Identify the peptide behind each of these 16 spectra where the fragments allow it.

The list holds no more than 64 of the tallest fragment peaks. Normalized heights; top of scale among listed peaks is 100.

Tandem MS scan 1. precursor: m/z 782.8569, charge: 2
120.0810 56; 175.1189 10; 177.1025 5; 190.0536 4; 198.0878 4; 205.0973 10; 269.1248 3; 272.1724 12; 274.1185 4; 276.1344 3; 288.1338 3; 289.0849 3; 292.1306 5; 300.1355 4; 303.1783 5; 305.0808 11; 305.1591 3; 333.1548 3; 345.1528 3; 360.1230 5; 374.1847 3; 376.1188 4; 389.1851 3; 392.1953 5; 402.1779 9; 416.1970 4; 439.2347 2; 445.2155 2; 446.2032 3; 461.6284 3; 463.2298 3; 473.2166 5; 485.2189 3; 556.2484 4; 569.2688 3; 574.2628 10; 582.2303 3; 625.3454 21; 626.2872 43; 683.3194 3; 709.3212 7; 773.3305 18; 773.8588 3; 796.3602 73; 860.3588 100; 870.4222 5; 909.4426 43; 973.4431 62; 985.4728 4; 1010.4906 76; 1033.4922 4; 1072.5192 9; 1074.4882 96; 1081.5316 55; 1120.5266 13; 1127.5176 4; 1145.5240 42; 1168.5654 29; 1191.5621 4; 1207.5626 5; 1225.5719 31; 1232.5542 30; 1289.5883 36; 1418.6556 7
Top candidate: AGFGSATLSM(diox)GYSGAR, probability 90%
Error: +0.3 ppm | Cleavages seen: 9 of 15 | Protein: Malate dehydrogenase (LOC113495992, A0A7E5VRR1) | Protein positions: 248-263 | Neutral mass: 1563.699 Da
Identified fragments:
175.1189  y1
303.1783  y3
773.3305  y7
860.3588  y8
973.4431  y9
1074.4882  y10
1145.5240  y11
1232.5542  y12
1289.5883  y13
276.1344  b3
333.1548  b4
1127.5176  y11-H2O
1418.6556  y14-H2O
402.1779  b5-H2O
473.2166  b6-H2O
574.2628  b7-H2O
305.1591  a4
773.8588  parent-H2O++
177.1025  int GF-CO
205.0973  int GF
274.1185  int FGS-H2O
292.1306  int FGS
120.0810  immonium F

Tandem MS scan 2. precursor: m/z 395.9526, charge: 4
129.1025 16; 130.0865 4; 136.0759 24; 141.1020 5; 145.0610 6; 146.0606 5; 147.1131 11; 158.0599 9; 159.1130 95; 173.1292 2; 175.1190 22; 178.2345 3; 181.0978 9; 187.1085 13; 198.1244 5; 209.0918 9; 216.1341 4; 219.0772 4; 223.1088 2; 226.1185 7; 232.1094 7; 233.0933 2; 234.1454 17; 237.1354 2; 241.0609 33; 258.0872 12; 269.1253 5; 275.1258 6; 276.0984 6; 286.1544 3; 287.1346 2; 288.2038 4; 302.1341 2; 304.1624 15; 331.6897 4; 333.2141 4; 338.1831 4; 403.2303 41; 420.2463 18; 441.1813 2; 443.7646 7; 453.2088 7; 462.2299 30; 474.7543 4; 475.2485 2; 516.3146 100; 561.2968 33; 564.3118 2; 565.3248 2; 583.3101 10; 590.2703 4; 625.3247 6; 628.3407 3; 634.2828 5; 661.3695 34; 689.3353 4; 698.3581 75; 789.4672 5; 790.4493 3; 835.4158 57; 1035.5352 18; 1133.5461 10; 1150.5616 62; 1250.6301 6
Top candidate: SVGSVDSLHHVGTER via the M+1 peak, probability 99%
Cleavages seen: 11 of 14 | Protein: CLIP-associating protein isoform X1 (LOC113500354, A0A7E5W8E6) | Protein positions: 570-584 | Neutral mass: 1579.781 Da (M+1 peak)
Identified fragments:
175.1190  y1
304.1624  y2
462.2299  y4
561.2968  y5
698.3581  y6
835.4158  y7
474.7543  y8++
1035.5352  y9
1150.5616  y10
625.3247  y11++
187.1085  b2
286.1544  y2-H2O
287.1346  y2-NH3
223.1088  y4-NH3++
1133.5461  y10-NH3
226.1185  b3-H2O
159.1130  a2
216.1341  a3
145.0610  int GS
237.1354  int HV
275.1258  int HH
302.1341  int SVD
338.1831  int SLH
453.2088  int DSLH

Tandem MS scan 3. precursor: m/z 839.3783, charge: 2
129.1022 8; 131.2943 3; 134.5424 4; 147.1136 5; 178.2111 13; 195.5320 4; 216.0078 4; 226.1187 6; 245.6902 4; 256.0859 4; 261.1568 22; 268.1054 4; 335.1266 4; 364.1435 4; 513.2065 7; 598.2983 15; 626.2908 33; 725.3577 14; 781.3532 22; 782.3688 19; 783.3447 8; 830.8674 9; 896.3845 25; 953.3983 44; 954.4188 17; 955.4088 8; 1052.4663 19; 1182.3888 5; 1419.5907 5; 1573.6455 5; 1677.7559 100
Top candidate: ISSSNHVGN(deam)SMSSQNK, probability 85% / none of these, probability 15%
Error: -0.2 ppm | Cleavages seen: 6 of 15 | Protein: RNA helicase (LOC113497171, A0A7E5VVL7) | Protein positions: 7-22 | Neutral mass: 1676.742 Da
Identified fragments:
147.1136  y1
261.1568  y2
781.3532  y7
896.3845  y8
953.3983  y9
1052.4663  y10
626.2908  b6
725.3577  b7
782.3688  b8
129.1022  y1-H2O
598.2983  a6
830.8674  parent-NH3++
1677.7559  parent

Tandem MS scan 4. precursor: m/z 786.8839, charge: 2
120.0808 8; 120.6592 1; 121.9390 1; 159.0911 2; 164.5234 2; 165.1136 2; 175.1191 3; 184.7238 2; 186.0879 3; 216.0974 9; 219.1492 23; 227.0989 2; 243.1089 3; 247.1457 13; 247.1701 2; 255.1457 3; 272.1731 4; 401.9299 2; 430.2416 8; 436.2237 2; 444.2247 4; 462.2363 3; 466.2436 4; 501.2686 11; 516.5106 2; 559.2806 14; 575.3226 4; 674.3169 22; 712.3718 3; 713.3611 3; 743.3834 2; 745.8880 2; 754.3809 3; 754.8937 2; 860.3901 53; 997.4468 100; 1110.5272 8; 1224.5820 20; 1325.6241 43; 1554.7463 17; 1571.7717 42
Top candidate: FVTNIHWDESAPR via the M+1 peak, probability 99%
Cleavages seen: 10 of 12 | Neutral mass: 1571.753 Da (M+1 peak)
Identified fragments:
175.1191  y1
272.1731  y2
430.2416  y4
559.2806  y5
674.3169  y6
860.3901  y7
997.4468  y8
1110.5272  y9
1224.5820  y10
1325.6241  y11
247.1457  b2
462.2363  b4
575.3226  b5
712.3718  b6
255.1457  y2-NH3
444.2247  b4-H2O
219.1492  a2
1571.7717  parent
216.0974  int TN
466.2436  int TNIH
120.0808  immonium F
159.0911  immonium W

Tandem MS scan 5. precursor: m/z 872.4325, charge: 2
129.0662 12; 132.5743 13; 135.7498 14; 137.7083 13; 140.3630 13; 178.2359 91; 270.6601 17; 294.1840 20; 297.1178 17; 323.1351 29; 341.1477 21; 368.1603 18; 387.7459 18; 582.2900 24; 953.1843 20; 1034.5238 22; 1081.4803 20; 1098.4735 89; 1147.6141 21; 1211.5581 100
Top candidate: QDPIQSNEGEIIAEIS via the M+1 peak, probability 55% / none of these, probability 45%
Neutral mass: 1742.850 Da (M+1 peak)
Identified fragments:
341.1477  b3
582.2900  b5
1098.4735  b10
1211.5581  b11
323.1351  b3-H2O

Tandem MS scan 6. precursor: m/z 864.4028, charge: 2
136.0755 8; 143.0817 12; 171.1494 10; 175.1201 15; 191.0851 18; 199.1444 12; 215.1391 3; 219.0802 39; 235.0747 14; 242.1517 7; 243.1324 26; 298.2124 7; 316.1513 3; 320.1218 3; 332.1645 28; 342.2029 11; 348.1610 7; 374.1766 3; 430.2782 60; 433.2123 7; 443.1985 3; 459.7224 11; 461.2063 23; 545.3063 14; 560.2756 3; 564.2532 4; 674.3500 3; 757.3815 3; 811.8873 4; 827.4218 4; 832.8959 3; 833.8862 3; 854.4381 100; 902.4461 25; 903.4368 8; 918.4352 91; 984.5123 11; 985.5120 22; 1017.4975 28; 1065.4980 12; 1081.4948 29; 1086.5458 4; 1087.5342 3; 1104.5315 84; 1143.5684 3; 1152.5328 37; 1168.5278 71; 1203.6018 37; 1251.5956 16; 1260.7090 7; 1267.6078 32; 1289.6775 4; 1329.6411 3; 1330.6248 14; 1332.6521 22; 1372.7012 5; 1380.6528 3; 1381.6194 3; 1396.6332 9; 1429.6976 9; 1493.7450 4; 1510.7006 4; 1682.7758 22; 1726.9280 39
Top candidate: SMLEVSYPM(ox)EN(deam)GVVR, probability 98%
Error: +0.3 ppm | Cleavages seen: 10 of 14 | Neutral mass: 1726.791 Da
Identified fragments:
175.1201  y1
430.2782  y4
545.3063  y5
674.3500  y6
918.4352  y8
459.7224  y8++
1081.4948  y9
1168.5278  y10
1267.6078  y11
1396.6332  y12
219.0802  b2
332.1645  b3
461.2063  b4
560.2756  b5
757.3815  y7-CH4SO
854.4381  y8-CH4SO
1017.4975  y9-CH4SO
1104.5315  y10-CH4SO
1203.6018  y11-CH4SO
1332.6521  y12-CH4SO
811.8873  y14-H2O++
443.1985  b4-H2O
191.0851  a2
433.2123  a4
171.1494  int VV-CO
199.1444  int VV
215.1391  int LE-CO
243.1324  int LE
316.1513  int EVS
342.2029  int LEV
374.1766  int MLE
136.0755  immonium Y

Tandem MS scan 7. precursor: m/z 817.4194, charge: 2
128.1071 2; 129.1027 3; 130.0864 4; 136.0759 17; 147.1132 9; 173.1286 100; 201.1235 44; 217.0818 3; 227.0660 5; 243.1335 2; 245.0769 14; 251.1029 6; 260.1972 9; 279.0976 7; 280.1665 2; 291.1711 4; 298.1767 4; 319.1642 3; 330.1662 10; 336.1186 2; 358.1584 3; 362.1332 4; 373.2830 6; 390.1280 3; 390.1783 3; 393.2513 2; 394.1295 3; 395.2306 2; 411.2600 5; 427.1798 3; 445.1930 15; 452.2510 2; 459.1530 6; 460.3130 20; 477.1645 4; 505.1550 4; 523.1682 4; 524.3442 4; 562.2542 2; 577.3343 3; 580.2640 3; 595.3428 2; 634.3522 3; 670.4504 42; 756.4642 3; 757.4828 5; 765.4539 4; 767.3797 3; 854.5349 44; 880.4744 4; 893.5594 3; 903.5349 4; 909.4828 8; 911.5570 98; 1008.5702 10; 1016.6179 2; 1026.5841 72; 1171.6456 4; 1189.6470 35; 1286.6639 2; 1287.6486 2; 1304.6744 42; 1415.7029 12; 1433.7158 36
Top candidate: SIEDYDGPSPLSLLK, probability 99%
Error: -0.3 ppm | Cleavages seen: 12 of 14 | Protein: Endoplasmic reticulum lectin 1 (LOC113497153, A0A7E5VVJ3) | Protein positions: 84-98 | Neutral mass: 1632.824 Da
Identified fragments:
147.1132  y1
260.1972  y2
373.2830  y3
460.3130  y4
670.4504  y6
757.4828  y7
854.5349  y8
911.5570  y9
1026.5841  y10
1189.6470  y11
1304.6744  y12
1433.7158  y13
201.1235  b2
330.1662  b3
445.1930  b4
129.1027  y1-H2O
130.0864  y1-NH3
1008.5702  y10-H2O
1171.6456  y11-H2O
1286.6639  y12-H2O
1287.6486  y12-NH3
1415.7029  y13-H2O
427.1798  b4-H2O
173.1286  a2
217.0818  int ED-CO
227.0660  int ED-H2O
243.1335  int IE
245.0769  int ED
251.1029  int DY-CO
279.0976  int DY
280.1665  int SPL-H2O
298.1767  int SPL
336.1186  int YDG
358.1584  int IED
395.2306  int PSPL
411.2600  int PLSL
523.1682  int EDYD
524.3442  int PLSLL
595.3428  int PSPLSL
136.0759  immonium Y

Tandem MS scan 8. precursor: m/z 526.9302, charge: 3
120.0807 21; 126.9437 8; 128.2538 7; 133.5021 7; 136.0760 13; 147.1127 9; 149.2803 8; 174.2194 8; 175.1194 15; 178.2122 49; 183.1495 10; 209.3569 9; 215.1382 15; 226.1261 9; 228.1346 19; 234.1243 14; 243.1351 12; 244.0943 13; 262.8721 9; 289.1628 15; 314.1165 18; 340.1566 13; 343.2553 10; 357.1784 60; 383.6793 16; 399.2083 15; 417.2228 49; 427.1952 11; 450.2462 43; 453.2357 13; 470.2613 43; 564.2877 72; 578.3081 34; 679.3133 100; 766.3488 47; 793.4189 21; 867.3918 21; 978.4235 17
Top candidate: LNELLETSN(deam)FQNR, probability 99%
Error: +0.1 ppm | Cleavages seen: 10 of 12 | Neutral mass: 1577.769 Da
Identified fragments:
175.1194  y1
289.1628  y2
417.2228  y3
564.2877  y4
679.3133  y5
340.1566  y5++
766.3488  y6
383.6793  y6++
867.3918  y7
228.1346  b2
357.1784  b3
470.2613  b4
399.2083  y3-H2O
978.4235  y8-H2O
453.2357  b4-NH3
215.1382  int EL-CO
243.1351  int EL
244.0943  int NE
120.0807  immonium F

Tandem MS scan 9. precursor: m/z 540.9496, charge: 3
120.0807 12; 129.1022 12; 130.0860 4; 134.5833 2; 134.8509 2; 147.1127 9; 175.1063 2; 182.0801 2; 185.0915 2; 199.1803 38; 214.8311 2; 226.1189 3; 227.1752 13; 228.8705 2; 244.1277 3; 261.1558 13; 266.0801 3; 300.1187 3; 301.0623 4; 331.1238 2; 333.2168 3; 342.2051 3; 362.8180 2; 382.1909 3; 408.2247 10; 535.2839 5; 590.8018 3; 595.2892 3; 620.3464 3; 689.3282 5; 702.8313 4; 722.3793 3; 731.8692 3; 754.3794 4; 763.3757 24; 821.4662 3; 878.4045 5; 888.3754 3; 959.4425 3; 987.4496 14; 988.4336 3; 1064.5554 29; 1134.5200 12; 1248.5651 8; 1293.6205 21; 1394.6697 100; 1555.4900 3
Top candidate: LLTGGN(deam)DRNATVFNK, probability 80% / LLTGGNDRN(deam)ATVFNK, probability 15%
The fragments leave the site open.
Neutral mass: 1619.827 Da
Identified fragments, taking the likeliest candidate:
147.1127  y1
261.1558  y2
408.2247  y3
1064.5554  y9
1293.6205  y12
1394.6697  y13
754.3794  y14++
227.1752  b2
129.1022  y1-H2O
130.0860  y1-NH3
244.1277  y2-NH3
689.3282  y13-NH3++
199.1803  a2
331.1238  int TGGN(deam)
120.0807  immonium F

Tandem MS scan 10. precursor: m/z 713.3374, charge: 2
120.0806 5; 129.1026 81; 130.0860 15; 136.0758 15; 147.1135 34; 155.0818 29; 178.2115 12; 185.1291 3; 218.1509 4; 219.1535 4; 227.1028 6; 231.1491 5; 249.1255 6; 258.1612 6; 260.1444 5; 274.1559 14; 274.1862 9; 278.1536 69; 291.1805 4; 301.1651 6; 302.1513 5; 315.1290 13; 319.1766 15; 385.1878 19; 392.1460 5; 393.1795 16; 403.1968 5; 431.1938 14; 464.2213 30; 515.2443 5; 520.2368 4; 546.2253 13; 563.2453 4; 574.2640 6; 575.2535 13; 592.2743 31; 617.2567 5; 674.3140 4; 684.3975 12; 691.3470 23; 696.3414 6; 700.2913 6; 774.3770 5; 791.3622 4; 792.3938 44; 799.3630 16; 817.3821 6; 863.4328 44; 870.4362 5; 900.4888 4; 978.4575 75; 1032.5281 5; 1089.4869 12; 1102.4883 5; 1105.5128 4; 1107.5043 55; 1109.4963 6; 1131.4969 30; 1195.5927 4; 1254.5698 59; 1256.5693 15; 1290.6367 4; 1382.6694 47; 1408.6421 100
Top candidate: (carb)-KFEDATVQADMK, probability 90%
Error: -0.2 ppm | Cleavages seen: 11 of 11 | Neutral mass: 1424.660 Da
Identified fragments:
147.1135  y1
278.1536  y2
393.1795  y3
464.2213  y4
592.2743  y5
691.3470  y6
792.3938  y7
863.4328  y8
978.4575  y9
1107.5043  y10
1254.5698  y11
319.1766  b2
563.2453  b4
129.1026  y1-H2O
130.0860  y1-NH3
260.1444  y2-H2O
574.2640  y5-H2O
575.2535  y5-NH3
674.3140  y6-NH3
774.3770  y7-H2O
1089.4869  y10-H2O
301.1651  b2-H2O
302.1513  b2-NH3
431.1938  b3-NH3
546.2253  b4-NH3
617.2567  b5-NH3
817.3821  b7-NH3
1131.4969  b10-NH3
291.1805  a2
315.1290  int QAD
392.1460  int FED
120.0806  immonium F

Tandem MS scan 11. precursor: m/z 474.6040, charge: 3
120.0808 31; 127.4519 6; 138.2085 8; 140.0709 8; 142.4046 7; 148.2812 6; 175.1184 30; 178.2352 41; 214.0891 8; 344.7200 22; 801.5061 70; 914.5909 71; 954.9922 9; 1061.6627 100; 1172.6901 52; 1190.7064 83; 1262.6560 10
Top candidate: ETEFILFRPIR via the M+1 peak, probability 99%
Cleavages seen: 6 of 10 | Neutral mass: 1420.790 Da (M+1 peak)
Identified fragments:
175.1184  y1
344.7200  y5++
801.5061  y6
914.5909  y7
1061.6627  y8
1190.7064  y9
1172.6901  y9-H2O
120.0808  immonium F

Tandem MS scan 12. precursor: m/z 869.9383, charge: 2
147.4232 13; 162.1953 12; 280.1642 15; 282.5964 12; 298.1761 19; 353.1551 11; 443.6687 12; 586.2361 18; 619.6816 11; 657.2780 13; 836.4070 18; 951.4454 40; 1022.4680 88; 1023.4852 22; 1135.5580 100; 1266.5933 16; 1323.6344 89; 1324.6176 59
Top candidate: LTTVGMIADEVTGTSSR via the M+1 peak, probability 90%
Cleavages seen: 6 of 16 | Protein: Neuroguidin (LOC113493464, A0A7E5VG46) | Protein positions: 262-278 | Neutral mass: 1737.862 Da (M+1 peak)
Identified fragments:
836.4070  y8
951.4454  y9
1022.4680  y10
1135.5580  y11
1266.5933  y12
1323.6344  y13
298.1761  b3-H2O

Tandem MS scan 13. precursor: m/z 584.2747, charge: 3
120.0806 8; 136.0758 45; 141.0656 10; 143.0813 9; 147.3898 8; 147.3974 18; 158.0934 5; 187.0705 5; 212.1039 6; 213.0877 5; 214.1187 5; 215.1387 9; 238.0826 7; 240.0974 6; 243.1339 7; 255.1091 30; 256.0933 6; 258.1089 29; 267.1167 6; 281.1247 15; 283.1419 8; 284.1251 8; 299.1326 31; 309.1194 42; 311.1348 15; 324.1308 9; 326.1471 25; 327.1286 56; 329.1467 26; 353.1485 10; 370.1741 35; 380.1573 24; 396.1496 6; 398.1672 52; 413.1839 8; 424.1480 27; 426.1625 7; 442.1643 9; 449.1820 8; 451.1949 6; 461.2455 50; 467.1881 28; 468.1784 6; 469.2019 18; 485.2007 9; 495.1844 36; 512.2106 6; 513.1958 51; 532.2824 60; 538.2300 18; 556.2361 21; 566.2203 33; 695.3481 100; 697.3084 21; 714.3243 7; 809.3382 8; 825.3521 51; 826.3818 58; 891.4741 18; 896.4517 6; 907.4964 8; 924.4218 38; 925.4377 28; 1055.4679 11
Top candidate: DAHMELQVMYAGTQR via the M+1 peak, probability 99%
Cleavages seen: 8 of 14 | Neutral mass: 1749.802 Da (M+1 peak)
Identified fragments:
461.2455  y4
532.2824  y5
695.3481  y6
826.3818  y7
925.4377  y8
187.0705  b2
324.1308  b3
697.3084  b6
825.3521  b7
413.1839  b7++
924.4218  b8
1055.4679  b9
158.0934  y1-NH3
136.0758  immonium Y

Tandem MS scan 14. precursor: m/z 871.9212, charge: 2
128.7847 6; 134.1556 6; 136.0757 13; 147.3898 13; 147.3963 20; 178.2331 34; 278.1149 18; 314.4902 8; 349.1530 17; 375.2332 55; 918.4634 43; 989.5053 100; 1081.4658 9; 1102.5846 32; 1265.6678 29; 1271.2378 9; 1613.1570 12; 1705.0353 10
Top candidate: YNAEYIAGGSVQN(deam)SLR, probability 85% / none of these, probability 15%
Error: +0.4 ppm | Cleavages seen: 7 of 15 | Protein: Adenosine kinase (LOC113503681, A0A7E5WMF2) | Protein positions: 85-100 | Neutral mass: 1741.828 Da
Identified fragments:
375.2332  y3
918.4634  y9
989.5053  y10
1102.5846  y11
1265.6678  y12
278.1149  b2
349.1530  b3
136.0757  immonium Y

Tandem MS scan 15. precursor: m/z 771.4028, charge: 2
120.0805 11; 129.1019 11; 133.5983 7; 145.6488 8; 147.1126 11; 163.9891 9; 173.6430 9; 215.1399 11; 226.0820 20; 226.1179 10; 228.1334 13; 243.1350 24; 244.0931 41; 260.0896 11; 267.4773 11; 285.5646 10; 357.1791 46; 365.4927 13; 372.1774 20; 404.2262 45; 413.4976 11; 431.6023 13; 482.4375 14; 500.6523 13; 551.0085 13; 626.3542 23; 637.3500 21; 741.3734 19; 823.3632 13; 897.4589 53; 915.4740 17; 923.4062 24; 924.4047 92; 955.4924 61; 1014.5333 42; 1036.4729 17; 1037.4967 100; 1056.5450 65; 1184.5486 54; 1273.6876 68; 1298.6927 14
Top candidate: LEELTTLDLSHNR via the M+1 peak, probability 99%
Cleavages seen: 6 of 12 | Neutral mass: 1540.791 Da (M+1 peak)
Identified fragments:
741.3734  y6
955.4924  y8
1056.5450  y9
1298.6927  y11
243.1350  b2
372.1774  b3
915.4740  b8
897.4589  b8-H2O
215.1399  a2

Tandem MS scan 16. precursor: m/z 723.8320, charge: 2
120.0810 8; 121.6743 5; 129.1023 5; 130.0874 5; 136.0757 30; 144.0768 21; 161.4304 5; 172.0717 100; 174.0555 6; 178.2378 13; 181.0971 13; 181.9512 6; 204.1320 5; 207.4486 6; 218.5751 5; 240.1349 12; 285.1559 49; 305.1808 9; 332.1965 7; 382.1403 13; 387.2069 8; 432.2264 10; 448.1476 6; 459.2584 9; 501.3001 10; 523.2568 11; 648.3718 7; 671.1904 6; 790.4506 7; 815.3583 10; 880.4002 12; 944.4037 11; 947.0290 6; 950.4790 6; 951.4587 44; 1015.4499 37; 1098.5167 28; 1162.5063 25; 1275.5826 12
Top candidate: (carb)-QIFAEYEAM(ox)TGK, probability 90%
Error: -0.2 ppm | Cleavages seen: 8 of 11 | Protein: Annexin (LOC113499683, A0A7E5W5V9) | Protein positions: 214-225 | Neutral mass: 1445.649 Da
Identified fragments:
204.1320  y2
305.1808  y3
523.2568  y5
815.3583  y7
944.4037  y8
1015.4499  y9
1162.5063  y10
1275.5826  y11
172.0717  b1
285.1559  b2
432.2264  b3
129.1023  y1-H2O
130.0874  y1-NH3
459.2584  y5-CH4SO
880.4002  y8-CH4SO
1098.5167  y10-CH4SO
144.0768  a1
332.1965  int IFA
120.0810  immonium F
136.0757  immonium Y

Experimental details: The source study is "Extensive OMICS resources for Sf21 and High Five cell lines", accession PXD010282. The study covers Spodoptera frugiperda and Trichoplusia ni. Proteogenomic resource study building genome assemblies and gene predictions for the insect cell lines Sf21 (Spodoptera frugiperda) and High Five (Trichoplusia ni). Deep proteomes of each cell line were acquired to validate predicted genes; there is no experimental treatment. Protein digestion was performed with trypsin. These are deconvoluted peaks, so an ion of higher charge, the precursor included, can appear at its 1+ m/z.